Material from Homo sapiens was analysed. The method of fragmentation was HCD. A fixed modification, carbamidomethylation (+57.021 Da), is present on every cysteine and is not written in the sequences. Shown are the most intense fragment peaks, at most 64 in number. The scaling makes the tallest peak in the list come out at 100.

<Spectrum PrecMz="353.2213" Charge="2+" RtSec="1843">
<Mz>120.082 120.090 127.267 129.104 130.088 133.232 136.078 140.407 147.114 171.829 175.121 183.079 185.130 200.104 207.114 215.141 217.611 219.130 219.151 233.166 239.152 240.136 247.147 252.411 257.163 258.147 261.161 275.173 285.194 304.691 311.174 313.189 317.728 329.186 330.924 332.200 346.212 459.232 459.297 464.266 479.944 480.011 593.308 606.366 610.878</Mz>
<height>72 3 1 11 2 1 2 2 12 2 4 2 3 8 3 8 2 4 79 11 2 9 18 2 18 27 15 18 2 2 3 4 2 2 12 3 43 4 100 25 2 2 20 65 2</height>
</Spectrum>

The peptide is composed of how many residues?
The peptide has 6 residues.

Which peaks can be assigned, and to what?
147.114: y(1)
275.173: y(2)
346.212: y(3)
459.297: y(4)
606.366: y(5)
247.147: b(2)
129.104: y(1)-H2O
130.088: y(1)-NH3
257.163: y(2)-H2O
258.147: y(2)-NH3
329.186: y(3)-NH3
219.151: a(2)
185.130: internal-LA
200.104: internal-AQ
233.166: internal-FL-CO
261.161: internal-FL
313.189: internal-LAQ
332.200: internal-FLA
120.082: imm. F

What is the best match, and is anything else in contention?
VFLAQK
Match confidence: 0.99

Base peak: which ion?
That peak, m/z 459.297, is y(4): the last 4 residues (LAQK), charge 1+.